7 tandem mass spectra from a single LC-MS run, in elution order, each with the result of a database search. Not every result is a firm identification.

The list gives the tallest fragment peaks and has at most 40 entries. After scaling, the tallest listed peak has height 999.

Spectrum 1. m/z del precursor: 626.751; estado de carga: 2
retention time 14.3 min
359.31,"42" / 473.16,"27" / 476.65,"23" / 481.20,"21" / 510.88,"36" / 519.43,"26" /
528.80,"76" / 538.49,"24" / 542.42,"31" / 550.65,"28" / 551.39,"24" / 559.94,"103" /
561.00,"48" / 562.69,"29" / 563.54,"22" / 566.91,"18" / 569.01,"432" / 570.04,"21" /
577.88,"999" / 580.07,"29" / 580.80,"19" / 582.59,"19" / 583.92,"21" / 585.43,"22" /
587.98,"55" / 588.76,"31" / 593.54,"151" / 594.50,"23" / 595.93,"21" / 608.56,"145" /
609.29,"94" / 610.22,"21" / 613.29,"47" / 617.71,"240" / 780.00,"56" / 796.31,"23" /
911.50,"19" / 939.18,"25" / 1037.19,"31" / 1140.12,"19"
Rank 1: KSGSIS[Phospho]SS[Phospho]PSR 55% / KSGSISS[Phospho]S[Phospho]PSR 25% / KSGSIS[Phospho]S[Phospho]SPSR 10%
Marked peaks under the best match:
y3+	359.31
b5+	473.16
y10++	562.69
p-H3PO4++	577.88
y5+	613.29
p-H2O++	617.71
y6+	780.00
b8-H3PO4+	796.31
y9-H3PO4+	939.18
y9+	1037.19

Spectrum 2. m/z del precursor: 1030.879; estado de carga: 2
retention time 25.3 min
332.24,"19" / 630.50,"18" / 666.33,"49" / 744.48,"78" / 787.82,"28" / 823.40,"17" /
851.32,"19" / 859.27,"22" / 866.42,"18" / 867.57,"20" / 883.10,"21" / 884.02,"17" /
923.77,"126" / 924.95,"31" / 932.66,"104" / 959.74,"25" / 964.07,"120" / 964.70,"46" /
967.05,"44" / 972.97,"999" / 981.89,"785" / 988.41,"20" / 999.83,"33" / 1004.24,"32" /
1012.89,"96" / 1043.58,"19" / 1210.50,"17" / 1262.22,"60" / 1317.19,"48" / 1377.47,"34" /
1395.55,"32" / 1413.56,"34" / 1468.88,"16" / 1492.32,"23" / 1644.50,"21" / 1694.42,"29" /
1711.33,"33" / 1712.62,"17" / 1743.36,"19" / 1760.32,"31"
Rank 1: HIVSNDSS[Phospho]DS[Phospho]DDEAQGPK 55% / HIVSNDS[Phospho]S[Phospho]DSDDEAQGPK 20% / HIVSNDS[Phospho]SDS[Phospho]DDEAQGPK 15%
Marked peaks under the best match:
b6+	666.33
y7+	744.48
y8+	859.27
p-H3PO4++	981.89
y11-H3PO4+	1210.50
b11+	1317.19
y12-H2O+	1377.47
y12+	1395.55
y13-H2O+	1492.32
y15-NH3+	1694.42
y15+	1711.33
y16-H3PO4+	1712.62
b15+	1760.32

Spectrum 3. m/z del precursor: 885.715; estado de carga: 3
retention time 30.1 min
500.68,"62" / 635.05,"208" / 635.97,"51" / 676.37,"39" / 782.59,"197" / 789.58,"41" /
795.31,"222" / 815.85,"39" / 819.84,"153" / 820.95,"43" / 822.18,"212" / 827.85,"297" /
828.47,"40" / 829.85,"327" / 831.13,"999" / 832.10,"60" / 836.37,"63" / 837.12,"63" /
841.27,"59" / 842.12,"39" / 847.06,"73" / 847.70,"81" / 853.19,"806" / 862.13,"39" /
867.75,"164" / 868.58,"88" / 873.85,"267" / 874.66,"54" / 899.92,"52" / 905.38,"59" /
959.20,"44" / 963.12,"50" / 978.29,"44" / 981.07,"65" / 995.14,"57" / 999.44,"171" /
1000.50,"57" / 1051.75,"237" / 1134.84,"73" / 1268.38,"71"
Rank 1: SSPDS[Phospho]PENTPPPTPTAPSSGSQHSGR 50% / SS[Phospho]PDSPENTPPPTPTAPSSGSQHSGR 30% / S[Phospho]SPDSPENTPPPTPTAPSSGSQHSGR 10%
Marked peaks under the best match:
y13++	635.05
y14-H2O++	676.37
y16++	782.59
b16-H2O++	819.84
y24+++	827.85
b17-H3PO4++	828.47
y17++	831.13
p-H3PO4+++	853.19
b9-NH3+	978.29
y10+	999.44
y10+ M+1	1000.50
y21++ or b22-H3PO4++	1051.75

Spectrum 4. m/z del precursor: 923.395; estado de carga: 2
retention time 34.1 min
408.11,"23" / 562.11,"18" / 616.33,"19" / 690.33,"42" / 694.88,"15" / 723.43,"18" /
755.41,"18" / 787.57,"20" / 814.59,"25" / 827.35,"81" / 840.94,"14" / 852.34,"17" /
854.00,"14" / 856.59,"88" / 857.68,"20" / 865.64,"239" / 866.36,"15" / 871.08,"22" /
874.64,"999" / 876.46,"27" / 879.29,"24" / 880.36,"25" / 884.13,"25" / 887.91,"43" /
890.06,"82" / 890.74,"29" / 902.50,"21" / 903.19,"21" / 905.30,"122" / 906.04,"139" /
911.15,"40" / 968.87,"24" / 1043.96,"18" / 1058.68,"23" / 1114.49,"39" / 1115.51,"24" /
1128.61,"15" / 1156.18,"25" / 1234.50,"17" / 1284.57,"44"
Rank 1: SSQS[Phospho]FDSSLHGAGSGVSR 55% / SSQSFDSS[Phospho]LHGAGSGVSR 15% / SSQSFDS[Phospho]SLHGAGSGVSR 10% / S[Phospho]SQSFDSSLHGAGSGVSR 10%
Marked peaks under the best match:
y8+	690.33
y9+	827.35
p-H3PO4++	874.64
b8+	906.04
y12+	1114.49
b10+	1156.18
b12+	1284.57

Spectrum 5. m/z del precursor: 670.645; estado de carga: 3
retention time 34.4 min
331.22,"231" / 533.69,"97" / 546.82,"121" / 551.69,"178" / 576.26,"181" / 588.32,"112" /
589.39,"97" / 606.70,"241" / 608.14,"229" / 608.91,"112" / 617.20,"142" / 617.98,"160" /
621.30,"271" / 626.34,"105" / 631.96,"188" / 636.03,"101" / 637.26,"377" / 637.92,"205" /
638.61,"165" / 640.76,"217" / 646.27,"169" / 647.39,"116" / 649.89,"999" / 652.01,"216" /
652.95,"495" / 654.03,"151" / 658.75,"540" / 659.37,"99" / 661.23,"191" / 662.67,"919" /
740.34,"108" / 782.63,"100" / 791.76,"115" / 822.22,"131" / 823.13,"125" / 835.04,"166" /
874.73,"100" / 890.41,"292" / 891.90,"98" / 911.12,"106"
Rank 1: ST[Phospho]PSHGSVSSLNSTGSLSPK 35% / STPS[Phospho]HGSVSSLNSTGSLSPK 25% / S[Phospho]TPSHGSVSSLNSTGSLSPK 20% / STPSHGS[Phospho]VSSLNSTGSLSPK 5%
Marked peaks under the best match:
y3+	331.22
y6+	588.32
b12++	617.98
b13++	661.23
b14-H3PO4++	662.67
b15++	740.34
b18-H3PO4++	835.04
y9+	890.41

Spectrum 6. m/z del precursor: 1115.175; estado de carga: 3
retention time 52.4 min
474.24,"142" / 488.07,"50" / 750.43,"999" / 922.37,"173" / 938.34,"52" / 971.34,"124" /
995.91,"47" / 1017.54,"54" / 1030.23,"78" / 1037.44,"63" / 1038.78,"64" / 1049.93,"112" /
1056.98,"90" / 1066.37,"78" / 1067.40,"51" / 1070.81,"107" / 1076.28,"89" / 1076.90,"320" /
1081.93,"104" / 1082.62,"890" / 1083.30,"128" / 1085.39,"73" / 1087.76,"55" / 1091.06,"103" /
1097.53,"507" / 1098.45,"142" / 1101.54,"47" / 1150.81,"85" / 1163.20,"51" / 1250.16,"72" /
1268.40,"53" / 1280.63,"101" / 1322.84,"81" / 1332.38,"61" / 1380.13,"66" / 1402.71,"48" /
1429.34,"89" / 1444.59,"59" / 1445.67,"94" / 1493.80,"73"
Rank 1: VMGS[Phospho]PEKSDIYDVGAGQHLELDYASLEPSR 80% / VMGSPEKS[Phospho]DIYDVGAGQHLELDYASLEPSR 5%
Marked peaks under the best match:
y4+	488.07
y8+	922.37
y18++	971.34
y9+	1037.44
y28+++	1038.78
y29-H2O+++	1076.28
p-H3PO4+++	1082.62
b20++	1097.53
y20-H2O++	1101.54
y10+	1150.81
y23++	1268.40
y24++	1332.38
b26-H3PO4++	1380.13
b12+	1402.71
b27-H3PO4++	1444.59
y26++	1445.67

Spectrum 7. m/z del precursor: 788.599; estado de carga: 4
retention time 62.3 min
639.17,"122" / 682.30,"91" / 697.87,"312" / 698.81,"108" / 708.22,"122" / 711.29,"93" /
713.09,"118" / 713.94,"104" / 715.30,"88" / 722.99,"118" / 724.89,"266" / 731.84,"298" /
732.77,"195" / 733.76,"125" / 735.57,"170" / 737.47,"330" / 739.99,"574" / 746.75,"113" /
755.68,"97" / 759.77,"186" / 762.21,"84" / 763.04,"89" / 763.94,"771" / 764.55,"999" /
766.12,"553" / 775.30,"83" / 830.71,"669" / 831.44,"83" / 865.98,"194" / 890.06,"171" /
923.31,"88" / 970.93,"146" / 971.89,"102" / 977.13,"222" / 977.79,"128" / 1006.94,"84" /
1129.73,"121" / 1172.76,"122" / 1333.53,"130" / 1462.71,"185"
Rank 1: LKLEDDS[Phospho]EES[Phospho]DAEFDEGFKVPGFLFK 90%
Marked peaks:
b12-H3PO4++	697.87
y6+	708.22
b11++	711.29
b12++	746.75
b13-H3PO4++	762.21
p-H3PO4++++	764.55
y13++	766.12
y14++	830.71
y15++	865.98
y16++	923.31
y24+++	970.93
b16++ or y17++	1006.94

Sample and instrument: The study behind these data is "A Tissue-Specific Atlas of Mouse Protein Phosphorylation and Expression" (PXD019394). The sample under study is from Mus musculus. Sample conditions: run type: fraction series; material: testis; extract: phosphopeptides, SCX-IMAC enrichment; fraction: 8. Cleaved with trypsin. Which instrument and fragmentation? LTQ Orbitrap and CID. Low-resolution MS/MS; allow 0.5 m/z on fragment masses.